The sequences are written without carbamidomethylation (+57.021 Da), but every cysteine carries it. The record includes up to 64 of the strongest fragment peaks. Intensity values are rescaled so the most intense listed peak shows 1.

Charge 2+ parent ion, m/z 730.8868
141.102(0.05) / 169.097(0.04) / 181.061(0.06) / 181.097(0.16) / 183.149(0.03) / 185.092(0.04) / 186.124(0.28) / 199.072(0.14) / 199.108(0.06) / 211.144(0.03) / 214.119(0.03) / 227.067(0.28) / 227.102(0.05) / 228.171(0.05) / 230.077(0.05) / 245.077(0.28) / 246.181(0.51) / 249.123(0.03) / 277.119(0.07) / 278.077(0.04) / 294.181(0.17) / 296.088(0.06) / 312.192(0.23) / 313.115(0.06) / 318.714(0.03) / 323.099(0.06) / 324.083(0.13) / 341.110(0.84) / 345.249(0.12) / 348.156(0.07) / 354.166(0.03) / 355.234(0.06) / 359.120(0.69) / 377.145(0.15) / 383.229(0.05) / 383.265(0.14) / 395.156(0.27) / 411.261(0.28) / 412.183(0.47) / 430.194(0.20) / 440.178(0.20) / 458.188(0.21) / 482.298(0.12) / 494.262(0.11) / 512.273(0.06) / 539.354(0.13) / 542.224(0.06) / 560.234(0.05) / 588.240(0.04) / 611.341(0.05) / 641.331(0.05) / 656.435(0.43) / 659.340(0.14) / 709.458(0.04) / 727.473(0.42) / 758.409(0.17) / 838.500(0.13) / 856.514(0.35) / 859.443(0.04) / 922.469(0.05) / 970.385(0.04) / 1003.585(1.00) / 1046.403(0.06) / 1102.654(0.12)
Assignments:
ion	m/z
y2 +KV	246.181
y3 +V	345.249
y6 +PTL	656.435
y7 +A	727.473
y8 +E	856.514
y9 +F	1003.585
y10 +V	1102.654
b2 +ED	245.077
b3 +N	359.120
b4 +V	458.188
y2-H2O	228.171
y7-H2O	709.458
y7-H2O²⁺	355.234
y8-H2O	838.500
b2-H2O	227.067
b3-H2O	341.110
b4-H2O	440.178
a4	430.194
int. AP-CO	141.102
int. AP	169.097
int. PT-H2O	181.097
int. NV-CO	186.124
int. PT	199.108
int. NV	214.119
int. DN	230.077
int. FE-CO	249.123
int. FE	277.119
int. PTL-H2O	294.181
int. PTL	312.192
int. FEA	348.156
int. APTL	383.229
int. PTLV	411.261
int. PTLVK	539.354
Potential peptides:
* EDNVFEAPTLVKV - 0.99
Molecular formula: C66H105N15O22
Calculated mass: 1459.7559 Da
Mass error: +2.2 ppm
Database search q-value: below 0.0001
Protein match: CD166 antigen (Alcam, Q61490)
Measured neutral mass: 1459.759 Da
Residues the ladder does not order: E1-D2, P8-L10, K12-V13

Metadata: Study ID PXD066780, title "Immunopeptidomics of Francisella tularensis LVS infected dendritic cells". The peptides went into the measurement without being digested by a protease. The instrument was Q Exactive.